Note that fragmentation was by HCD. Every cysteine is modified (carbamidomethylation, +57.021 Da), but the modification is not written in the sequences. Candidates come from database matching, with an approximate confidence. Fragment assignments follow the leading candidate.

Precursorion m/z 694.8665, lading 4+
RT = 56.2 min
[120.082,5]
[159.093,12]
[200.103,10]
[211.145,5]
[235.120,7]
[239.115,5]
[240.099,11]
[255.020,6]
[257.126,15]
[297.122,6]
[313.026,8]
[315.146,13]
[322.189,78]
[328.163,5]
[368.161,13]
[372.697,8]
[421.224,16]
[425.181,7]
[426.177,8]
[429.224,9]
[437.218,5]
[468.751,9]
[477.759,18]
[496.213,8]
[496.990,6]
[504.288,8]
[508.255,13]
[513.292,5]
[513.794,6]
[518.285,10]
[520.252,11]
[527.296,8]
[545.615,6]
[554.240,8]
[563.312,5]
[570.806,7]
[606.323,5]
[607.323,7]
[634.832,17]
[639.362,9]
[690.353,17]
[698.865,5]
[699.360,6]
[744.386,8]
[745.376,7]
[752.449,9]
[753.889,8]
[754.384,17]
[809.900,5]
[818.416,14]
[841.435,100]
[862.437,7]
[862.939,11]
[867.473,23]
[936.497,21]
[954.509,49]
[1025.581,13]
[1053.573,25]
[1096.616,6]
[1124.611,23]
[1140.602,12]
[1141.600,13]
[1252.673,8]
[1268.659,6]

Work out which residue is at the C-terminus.
It is arginine (R).

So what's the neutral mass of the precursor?
2775.437 Da, the result of (m/z minus 1.00728) times 4.

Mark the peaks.
y2 (322.19) | y3 (437.22) | y4 (508.26) | y5 (607.32) | y6 (744.39) | y6^2+ (372.70) | y7 (841.44) | y7^2+ (421.22) | y9 (1140.60) | y9^2+ (570.81) | y10^2+ (606.32) | y11 (1268.66) | y11^2+ (634.83) | y12^2+ (698.87) | y15^2+ (862.44) | b4 (429.22) | b6 (639.36) | b7 (752.45) | b8 (867.47) | b9 (954.51) | b9^2+ (477.76) | b10 (1053.57) | b10^2+ (527.30) | b11 (1124.61) | b12 (1252.67) | y13-H2O^2+ (753.89) | y13-NH3^2+ (754.38) | y14-NH3^2+ (818.42) | b9-H2O (936.50) | b9-H2O^2+ (468.75) | b10-H2O^2+ (518.29) | a10 (1025.58) | a11 (1096.62) | int AQ (200.10) | int PL (211.15) | int PH (235.12) | int QQ (257.13) | int GAW (315.15) | int AQQ (328.16) | int PHVAD (520.25) | Imm-F (120.08) | Imm-W (159.09) | y15^2+ isotope (862.94) | y9 isotope (1141.60)

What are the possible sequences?
GSQRPLLDSVAQQQGAWLPHVADFR
Match confidence: 99%
Other contenders: none in contention

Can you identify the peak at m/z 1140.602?
Identity of m/z 1140.602: y9 - the last 9 residues (WLPHVADFR), charge 1+.

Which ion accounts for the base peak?
For m/z 841.435, the assignment is y7: the last 7 residues (PHVADFR), charge 1+.

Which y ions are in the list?
y2, y3, y4, y5, y6, y7, y9, y10, y11, y12 and y15.